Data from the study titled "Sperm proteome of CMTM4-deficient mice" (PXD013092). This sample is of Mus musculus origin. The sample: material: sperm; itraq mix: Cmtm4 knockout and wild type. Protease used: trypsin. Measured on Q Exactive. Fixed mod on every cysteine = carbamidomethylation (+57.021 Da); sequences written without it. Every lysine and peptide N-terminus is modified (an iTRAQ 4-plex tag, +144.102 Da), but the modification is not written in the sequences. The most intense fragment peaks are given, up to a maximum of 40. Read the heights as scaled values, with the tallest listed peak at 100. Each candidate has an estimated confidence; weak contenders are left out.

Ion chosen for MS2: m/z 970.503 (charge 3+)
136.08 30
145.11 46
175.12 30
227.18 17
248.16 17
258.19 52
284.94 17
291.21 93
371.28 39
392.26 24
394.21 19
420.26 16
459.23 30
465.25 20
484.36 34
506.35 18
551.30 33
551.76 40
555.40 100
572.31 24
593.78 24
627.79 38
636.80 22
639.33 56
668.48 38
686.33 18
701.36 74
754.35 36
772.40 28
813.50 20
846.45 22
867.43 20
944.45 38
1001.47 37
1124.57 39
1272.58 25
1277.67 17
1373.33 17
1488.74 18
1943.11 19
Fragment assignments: y1 (291.21) | y2 (392.26) | y4 (639.33) | y5 (754.35) | y6 (867.43) | y9 (1124.57) | b3 (459.23) | b4 (572.31) | b5 (701.36) | b6 (772.40) | b8 (944.45) | b9 (1001.47) | b14 (1488.74) | b12-H2O (1272.58) | int II (227.18) | cleaved tag (145.11)
Putative IDs:
  AQDIEAGDGTTSVVIIAGSLLDSCTK 0.99
Modifications: only the fixed ones; Matched intensity: 46%; Backbone bonds with an ion: 13 of 25; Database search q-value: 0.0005; Protein match: T-complex protein 1 subunit delta (Cct4, P80315); Location: 97-122; Order not fixed by the main ion series: A1-D3, G7-D8, T10-V14, I15-A17, G18-L20, S23-C24